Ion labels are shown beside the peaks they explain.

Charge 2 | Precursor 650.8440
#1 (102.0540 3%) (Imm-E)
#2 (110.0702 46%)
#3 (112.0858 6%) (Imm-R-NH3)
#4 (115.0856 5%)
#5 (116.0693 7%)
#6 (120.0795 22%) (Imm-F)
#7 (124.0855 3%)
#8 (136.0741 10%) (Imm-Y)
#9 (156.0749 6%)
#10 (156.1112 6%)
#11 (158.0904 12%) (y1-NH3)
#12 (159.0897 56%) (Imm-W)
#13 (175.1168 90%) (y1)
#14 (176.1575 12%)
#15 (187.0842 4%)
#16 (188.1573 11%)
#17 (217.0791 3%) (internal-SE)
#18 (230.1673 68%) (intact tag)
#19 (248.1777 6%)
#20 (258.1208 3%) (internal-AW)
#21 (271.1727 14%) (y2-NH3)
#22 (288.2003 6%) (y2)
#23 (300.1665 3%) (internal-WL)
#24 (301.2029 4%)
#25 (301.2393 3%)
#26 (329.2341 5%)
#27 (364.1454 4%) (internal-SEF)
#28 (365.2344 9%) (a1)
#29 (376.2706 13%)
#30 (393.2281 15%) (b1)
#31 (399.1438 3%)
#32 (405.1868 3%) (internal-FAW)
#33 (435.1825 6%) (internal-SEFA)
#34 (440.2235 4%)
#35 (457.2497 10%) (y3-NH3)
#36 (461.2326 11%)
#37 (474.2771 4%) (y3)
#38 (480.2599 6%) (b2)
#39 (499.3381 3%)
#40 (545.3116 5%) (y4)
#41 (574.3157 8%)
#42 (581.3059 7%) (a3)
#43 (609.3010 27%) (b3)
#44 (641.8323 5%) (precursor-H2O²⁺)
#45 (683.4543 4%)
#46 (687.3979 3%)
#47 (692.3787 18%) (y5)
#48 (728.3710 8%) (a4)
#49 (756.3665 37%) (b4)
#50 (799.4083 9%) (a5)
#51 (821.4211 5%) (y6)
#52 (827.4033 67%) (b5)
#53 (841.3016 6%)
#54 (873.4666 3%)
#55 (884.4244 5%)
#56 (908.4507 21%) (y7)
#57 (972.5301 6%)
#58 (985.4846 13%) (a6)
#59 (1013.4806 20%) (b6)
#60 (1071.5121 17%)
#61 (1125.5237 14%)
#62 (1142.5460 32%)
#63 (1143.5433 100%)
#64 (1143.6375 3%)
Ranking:
1. [TMT6plex]-YSEFAWLR: 0.99
Modifications: a TMT 6/10/11-plex tag on the N-terminus; Formula: C60[13C]4H90N13[15N]O15; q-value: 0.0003; From protein: Sorting nexin-3 (NEMVEDRAFT_v1g244990, A7SFV3); Residues: 58-65; Organism: Nematostella vectensis; Neutral mass: 1299.673 Da

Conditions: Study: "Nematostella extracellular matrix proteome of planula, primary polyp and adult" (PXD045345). Organism(s): Nematostella vectensis. Recorded for this sample: material: decellularized mesoglea (extracellular matrix). Cleavage enzyme: trypsin. The instrument used was Q Exactive.